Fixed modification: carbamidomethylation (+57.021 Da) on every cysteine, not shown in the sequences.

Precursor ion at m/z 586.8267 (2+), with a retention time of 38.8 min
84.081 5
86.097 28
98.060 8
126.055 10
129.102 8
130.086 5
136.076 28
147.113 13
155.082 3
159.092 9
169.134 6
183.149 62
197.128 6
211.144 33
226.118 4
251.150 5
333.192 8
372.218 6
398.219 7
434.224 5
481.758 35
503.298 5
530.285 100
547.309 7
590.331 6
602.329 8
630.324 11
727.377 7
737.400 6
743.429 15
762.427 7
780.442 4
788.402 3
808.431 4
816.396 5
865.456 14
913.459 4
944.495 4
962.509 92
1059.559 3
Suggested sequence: LPPGAFSGLWK - confident
Formula: C58H85N13O13; Cleavages seen: 10 of 10; Source protein: Acyl-CoA synthetase short-chain family member 3, mitochondrial (ACSS3, Q9H6R3); Species: Homo sapiens; Measured neutral mass: 1171.639 Da
Peak annotations: 84.081 = imm(K-NH3), 86.097 = imm(L/I), 129.102 = y1-H2O, 130.086 = y1-NH3, 147.113 = y1, 155.082 = int(PG), 159.092 = imm(W), 183.149 = a2, 211.144 = b2, 226.118 = int(PGA), 333.192 = y2, 481.758 = y9++, 503.298 = y4, 530.285 = y10++, 590.331 = y5, 727.377 = b8, 737.400 = y6, 808.431 = y7, 865.456 = y8, 944.495 = y9-H2O, 962.509 = y9, 1059.559 = y10

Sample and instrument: The origin of the sample is Homo sapiens. Recorded for this sample: run type: fraction series; strain: Hep3B; material: cells; health: hepatocellular carcinoma; method: Q Exactive, data-dependent LC-MS/MS; fraction: fraction 18. The spectra were recorded with HCD fragmentation.